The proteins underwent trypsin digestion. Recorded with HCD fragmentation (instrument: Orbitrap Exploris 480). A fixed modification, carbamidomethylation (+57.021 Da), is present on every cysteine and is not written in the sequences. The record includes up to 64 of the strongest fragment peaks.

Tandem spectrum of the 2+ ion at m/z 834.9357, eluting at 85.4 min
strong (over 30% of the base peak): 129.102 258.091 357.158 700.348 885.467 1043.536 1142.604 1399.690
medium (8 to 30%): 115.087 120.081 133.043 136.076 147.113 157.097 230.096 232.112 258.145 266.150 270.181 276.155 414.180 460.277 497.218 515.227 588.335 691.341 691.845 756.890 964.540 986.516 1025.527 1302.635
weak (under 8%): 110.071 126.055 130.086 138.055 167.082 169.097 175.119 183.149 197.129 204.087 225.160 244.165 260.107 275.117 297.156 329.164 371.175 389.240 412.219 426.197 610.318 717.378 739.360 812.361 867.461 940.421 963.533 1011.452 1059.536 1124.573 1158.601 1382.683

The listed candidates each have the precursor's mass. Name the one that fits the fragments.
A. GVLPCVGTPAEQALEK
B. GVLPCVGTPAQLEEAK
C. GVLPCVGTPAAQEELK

Answer A: GVLPCVGTPAEQALEK.

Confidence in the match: firm, 99%
Peak labels:
* 885.47 = y(8)
* 1043.54 = y(10)
* 258.09 = internal PC
* 700.35 = y(13)²⁺
* 1399.69 = y(13)
* 1142.60 = y(11)
* 129.10 = a(2)
* 357.16 = internal PCV
* 157.10 = b(2)
* 230.10 = internal PC-CO
* 1302.64 = y(12)
* 986.52 = y(9)
* 515.23 = internal PCVGT
* 691.85 = y(13)-H2O²⁺ isotope
* 270.18 = b(3)
* 147.11 = y(1)
* 691.34 = y(13)-H2O²⁺
* 414.18 = internal PCVG
* 276.16 = y(2)
* 588.34 = y(5)
* 258.15 = y(2)-H2O
* 232.11 = internal CV-CO
* 756.89 = y(14)²⁺
* 460.28 = y(4)
* 133.04 = immonium C(cam)
* 1025.53 = y(10)-H2O
* 717.38 = y(6)
* 389.24 = y(3)
* 130.09 = y(1)-NH3
* 610.32 = internal PAEQAL
* 260.11 = internal CV
* 426.20 = internal PAEQ
* 169.10 = internal PA
* 371.18 = internal LPC
* 867.46 = y(8)-H2O